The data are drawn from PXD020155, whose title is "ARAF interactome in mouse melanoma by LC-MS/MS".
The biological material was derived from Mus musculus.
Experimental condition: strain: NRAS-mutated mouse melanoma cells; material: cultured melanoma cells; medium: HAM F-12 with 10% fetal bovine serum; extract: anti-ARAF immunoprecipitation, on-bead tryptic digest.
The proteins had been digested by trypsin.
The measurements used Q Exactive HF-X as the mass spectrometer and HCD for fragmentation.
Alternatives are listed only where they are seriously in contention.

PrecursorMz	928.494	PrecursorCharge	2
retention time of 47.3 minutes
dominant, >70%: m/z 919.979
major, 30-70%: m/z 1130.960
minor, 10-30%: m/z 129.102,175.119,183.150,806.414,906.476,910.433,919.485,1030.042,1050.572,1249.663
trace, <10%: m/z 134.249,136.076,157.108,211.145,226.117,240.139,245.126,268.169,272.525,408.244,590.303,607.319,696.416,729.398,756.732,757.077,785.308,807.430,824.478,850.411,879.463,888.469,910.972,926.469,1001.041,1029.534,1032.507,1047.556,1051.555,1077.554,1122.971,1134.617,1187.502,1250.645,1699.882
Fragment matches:
y1	175.119
y5	607.319
y7	806.414
y9	1032.507
y15	1699.882
b6	696.416
b7	824.478
b9	1050.572
b11	1249.663
y1-H2O	157.108
y2-NH3	245.126
y5-NH3	590.303
parent-H2O^2	919.485
parent-NH3^2	919.979
int(QP)	226.117
Potential peptides:
1) RQGLLQQPEQAPFTSR | very likely, 90%
Calculated mass: 1854.9700 Da
Bonds covered: 6 of 15
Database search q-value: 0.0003
Source protein: HECT domain E3 ubiquitin protein ligase 4 (Hectd4, E9Q2E4)
Organism: Mus musculus
Order not fixed by the main ion series: Q2-Q6, P8-E9, Q10-A11, P12-S15